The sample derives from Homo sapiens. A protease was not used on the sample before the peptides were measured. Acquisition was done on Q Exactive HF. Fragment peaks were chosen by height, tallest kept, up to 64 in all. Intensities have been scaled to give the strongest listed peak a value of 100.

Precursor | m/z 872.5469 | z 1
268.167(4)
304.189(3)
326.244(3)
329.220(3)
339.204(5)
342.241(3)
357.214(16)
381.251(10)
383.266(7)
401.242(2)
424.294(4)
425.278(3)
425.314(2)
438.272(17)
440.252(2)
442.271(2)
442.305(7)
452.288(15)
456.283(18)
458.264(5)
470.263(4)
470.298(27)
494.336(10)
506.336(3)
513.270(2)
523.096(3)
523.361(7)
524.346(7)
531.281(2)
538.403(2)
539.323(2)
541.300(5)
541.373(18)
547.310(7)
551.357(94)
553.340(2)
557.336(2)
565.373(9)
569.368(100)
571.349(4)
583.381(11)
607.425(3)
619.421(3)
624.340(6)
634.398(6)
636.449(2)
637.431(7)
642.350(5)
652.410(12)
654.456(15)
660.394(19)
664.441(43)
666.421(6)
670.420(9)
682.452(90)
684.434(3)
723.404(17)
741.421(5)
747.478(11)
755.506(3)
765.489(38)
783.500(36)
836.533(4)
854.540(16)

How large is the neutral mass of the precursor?
Take the m/z, subtract 1.00728, multiply what remains by 1, and you get 871.540 Da.

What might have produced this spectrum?
VLLGSVITA, almost certain, 99%

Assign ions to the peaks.
569.368 b6
551.357 b6-H2O
682.452 b7
664.441 b7-H2O
765.489 b8-H2O
783.500 b8
470.298 b5
660.394 y7
541.373 a6
854.540 precursor-H2O
357.214 LGSV internal
452.288 b5-H2O
654.456 a7
547.310 y6
442.305 a5
383.266 b4
304.189 y3
755.506 a8
326.244 b3
401.242 SVIT internal

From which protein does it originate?
ATP-binding cassette sub-family C member 4 (ABCC4, O15439), residues 340 to 348.